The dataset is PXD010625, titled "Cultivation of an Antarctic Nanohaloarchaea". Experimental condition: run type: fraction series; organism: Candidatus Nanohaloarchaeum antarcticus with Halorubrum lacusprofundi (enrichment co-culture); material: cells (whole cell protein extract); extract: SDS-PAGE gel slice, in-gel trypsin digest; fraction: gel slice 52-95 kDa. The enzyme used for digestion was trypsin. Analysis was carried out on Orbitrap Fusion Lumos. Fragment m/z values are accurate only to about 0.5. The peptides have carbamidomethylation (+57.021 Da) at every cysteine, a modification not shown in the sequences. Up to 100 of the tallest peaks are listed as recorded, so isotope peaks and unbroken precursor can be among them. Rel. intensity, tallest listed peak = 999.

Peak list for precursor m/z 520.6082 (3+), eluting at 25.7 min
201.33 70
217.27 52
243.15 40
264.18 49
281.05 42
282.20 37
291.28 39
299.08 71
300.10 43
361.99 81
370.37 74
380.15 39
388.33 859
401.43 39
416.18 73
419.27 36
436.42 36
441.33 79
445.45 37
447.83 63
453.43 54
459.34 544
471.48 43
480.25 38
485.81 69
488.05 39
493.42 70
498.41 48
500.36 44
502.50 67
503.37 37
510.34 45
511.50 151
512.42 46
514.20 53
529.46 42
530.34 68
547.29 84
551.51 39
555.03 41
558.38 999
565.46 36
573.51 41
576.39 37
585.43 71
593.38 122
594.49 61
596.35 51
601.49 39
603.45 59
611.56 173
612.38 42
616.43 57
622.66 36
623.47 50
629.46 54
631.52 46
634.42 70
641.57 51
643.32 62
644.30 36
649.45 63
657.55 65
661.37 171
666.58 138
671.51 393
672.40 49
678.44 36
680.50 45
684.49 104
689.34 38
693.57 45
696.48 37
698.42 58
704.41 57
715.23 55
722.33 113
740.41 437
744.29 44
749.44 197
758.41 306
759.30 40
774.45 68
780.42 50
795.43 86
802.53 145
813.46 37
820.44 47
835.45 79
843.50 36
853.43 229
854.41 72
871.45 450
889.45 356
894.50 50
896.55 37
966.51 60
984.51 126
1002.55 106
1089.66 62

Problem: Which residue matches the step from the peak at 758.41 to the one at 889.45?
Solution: Here the gap is 131.04, a match for methionine (M) with its residue mass of 131.04.

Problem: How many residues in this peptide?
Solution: The peptide has 15 residues.

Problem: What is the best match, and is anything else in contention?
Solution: EVNKGTEMIVAPGSK
Estimated confidence: firm, 99%

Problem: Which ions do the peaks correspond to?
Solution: y6 (558.38) | y4 (388.33) | y5 (459.34) | b8-H2O (871.45) | b7-H2O (740.41) | y7 (671.51) | b8 (889.45) | b7 (758.41) | y8 (802.53) | y13++ (666.58) | b9-H2O (984.51) | b9 (1002.55) | y5-H2O (441.33) | y11 (1089.66) | b6 (629.46) | y7 13C (672.40) | b5-H2O (510.34) | b7 13C (759.30) | y3 (291.28)

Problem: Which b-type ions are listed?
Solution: b6, b7, b8 and b9.